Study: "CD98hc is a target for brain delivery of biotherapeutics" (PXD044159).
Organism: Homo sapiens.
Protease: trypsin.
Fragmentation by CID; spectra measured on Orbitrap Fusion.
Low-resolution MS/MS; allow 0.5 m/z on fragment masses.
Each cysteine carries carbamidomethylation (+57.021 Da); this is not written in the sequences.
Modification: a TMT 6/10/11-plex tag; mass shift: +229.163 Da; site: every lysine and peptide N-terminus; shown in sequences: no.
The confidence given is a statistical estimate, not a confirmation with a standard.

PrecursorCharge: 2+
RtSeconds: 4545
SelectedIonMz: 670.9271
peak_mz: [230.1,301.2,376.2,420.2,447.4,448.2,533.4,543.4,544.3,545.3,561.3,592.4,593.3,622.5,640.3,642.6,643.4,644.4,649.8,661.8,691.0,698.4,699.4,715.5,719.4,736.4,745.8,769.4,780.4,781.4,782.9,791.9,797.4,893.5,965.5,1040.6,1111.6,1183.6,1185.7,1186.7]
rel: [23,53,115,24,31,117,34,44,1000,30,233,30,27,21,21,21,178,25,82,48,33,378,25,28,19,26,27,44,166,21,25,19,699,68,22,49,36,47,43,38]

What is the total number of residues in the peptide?
It contains 8 residues.

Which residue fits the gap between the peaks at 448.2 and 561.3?
The gap is 113.1, which matches leucine or isoleucine (L/I), residue mass 113.1.

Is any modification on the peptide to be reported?
No, there is none to report.

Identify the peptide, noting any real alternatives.
AFLHVPAK [99%]

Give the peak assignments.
{"b(1)": 301.2, "y(1)": 376.2, "a(2)": 420.2, "b(2)": 448.2, "a(3)": 533.4, "b(3)-H2O": 543.4, "y(3)": 544.3, "y(3) 13C": 545.3, "b(3)": 561.3, "y(4)": 643.4, "y(4) 13C": 644.4, "precursor-H2O^2": 661.8, "b(4)": 698.4, "b(4) 13C": 699.4, "a(5)": 769.4, "y(5)": 780.4, "y(5) 13C": 781.4, "b(5)": 797.4, "y(6)": 893.5, "b(7)": 965.5, "y(7)": 1040.6}

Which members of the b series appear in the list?
b1, b2, b3, b4, b5 and b7.

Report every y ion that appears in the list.
y1, y3, y4, y5, y6 and y7.

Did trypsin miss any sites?
No missed cleavages.